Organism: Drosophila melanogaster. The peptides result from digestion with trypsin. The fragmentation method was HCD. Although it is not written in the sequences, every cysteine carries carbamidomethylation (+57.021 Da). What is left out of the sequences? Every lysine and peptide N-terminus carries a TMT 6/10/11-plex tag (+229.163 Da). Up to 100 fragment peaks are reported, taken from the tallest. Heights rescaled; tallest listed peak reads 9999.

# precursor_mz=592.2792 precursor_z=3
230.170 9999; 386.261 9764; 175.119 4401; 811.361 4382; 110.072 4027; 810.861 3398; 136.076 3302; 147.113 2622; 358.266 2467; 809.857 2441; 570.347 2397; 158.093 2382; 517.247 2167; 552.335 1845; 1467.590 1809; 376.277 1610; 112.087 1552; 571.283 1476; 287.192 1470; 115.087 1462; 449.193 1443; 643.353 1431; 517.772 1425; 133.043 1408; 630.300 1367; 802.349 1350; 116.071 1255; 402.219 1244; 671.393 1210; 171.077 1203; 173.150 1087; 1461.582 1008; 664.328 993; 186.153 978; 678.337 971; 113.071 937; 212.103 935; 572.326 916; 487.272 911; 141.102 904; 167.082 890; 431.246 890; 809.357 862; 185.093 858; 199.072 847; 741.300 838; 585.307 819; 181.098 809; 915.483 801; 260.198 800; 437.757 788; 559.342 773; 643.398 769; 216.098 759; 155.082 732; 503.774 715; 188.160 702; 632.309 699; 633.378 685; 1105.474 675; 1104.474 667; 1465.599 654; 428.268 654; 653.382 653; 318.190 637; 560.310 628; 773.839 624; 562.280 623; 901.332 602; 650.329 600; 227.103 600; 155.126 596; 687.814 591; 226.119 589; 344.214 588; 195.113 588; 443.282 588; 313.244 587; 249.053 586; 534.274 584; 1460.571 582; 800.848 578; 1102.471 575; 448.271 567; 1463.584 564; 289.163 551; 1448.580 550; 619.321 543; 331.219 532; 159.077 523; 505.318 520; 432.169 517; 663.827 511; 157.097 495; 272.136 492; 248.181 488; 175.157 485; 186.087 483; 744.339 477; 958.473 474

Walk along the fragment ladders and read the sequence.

Neutral mass 1773.816 Da (precursor m/z 592.2792, 3+).

y ions in order from the C-terminus, measured from water plus a proton (19.018):
y1 175.119: +156.101 = R
y? 289.163: +114.044 = perhaps N, or G + G
y? 449.193: +160.030 = C(+57.02)
y? 741.300: +292.107 = a gap that fits E + Y (order open)
y? 901.332: +160.032 = C(+57.02)
Last y -> MH+ (whole peptide): 873.49 = residues left unassigned

b ladder, read from the N-terminal end, beginning with a proton (1.007):
b1 287.192: +286.185 = G with the terminal +229.16
b2 402.219: +115.027 = D
b3 517.247: +115.028 = D

Joining the ladders at b 517.247 and y 901.332: 357.25 = K(+229.16)

Sequence with mass gaps: GDDKC<292.107>C<114.044>R.

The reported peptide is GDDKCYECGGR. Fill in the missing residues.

292.107 = YE (calculated 292.106)
114.044 = GG (calculated 114.043)
Its calculated mass is 1773.818 Da, and the precursor gives 1773.816.

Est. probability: 0.99
Annotation:
112.087 → Imm-R-NH3
133.043 → Imm-C(cam)
136.076 → Imm-Y
158.093 → y1-NH3
175.119 → y1
230.170 → cleaved tag
272.136 → y3-NH3
287.192 → b1
289.163 → y3
402.219 → b2
432.169 → y4-NH3
437.757 → b4²⁺
449.193 → y4
517.247 → b3
517.772 → b5²⁺
663.827 → b7²⁺
741.300 → y6
901.332 → y7